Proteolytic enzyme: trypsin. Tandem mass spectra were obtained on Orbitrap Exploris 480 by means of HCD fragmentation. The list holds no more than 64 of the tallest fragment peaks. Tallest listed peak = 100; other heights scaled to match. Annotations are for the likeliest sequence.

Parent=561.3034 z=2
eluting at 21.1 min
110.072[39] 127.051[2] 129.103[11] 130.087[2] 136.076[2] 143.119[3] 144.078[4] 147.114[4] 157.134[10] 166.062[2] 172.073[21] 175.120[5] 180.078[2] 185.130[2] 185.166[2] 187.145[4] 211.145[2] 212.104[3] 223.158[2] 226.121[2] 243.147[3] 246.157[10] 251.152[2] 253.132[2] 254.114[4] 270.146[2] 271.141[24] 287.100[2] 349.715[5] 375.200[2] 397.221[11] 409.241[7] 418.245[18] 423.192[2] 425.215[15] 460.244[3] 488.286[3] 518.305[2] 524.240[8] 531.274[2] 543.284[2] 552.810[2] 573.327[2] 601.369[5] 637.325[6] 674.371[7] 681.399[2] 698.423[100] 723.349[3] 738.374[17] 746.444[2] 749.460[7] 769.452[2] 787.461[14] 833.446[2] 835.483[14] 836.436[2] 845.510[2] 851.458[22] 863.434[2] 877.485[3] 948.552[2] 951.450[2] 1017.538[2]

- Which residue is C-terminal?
  Lysine (K).

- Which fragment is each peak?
  147.114 = y1 +K, 423.192 = y3 +M(ox)E, 524.240 = y4 +T, 637.325 = y5 +I, 738.374 = y6 +T, 851.458 = y7 +L, 172.073 = b2 +NG, 271.141 = b3 +V, 129.103 = y1-18, 130.087 = y1-17, 460.244 = y4-64, 573.327 = y5-64, 674.371 = y6-64, 787.461 = y7-64, 833.446 = y7-18, 253.132 = b3-18, 254.114 = b3-17, 681.399 = b7-18, 144.078 = a2, 243.147 = a3

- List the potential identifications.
  NGVLTITM(ox)EK
ID confidence: 0.99

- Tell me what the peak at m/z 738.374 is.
  The peak at m/z 738.374 is the ion y6, which here means the last 6 residues (TITMEK), charge 1+.

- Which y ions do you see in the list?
  y1, y3, y4, y5, y6 and y7.

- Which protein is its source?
  Hsp20/alpha crystallin family protein (C3Y92_06030, A0A4V0YQM5, Solidesulfovibrio carbinolicus), residues 164 to 173.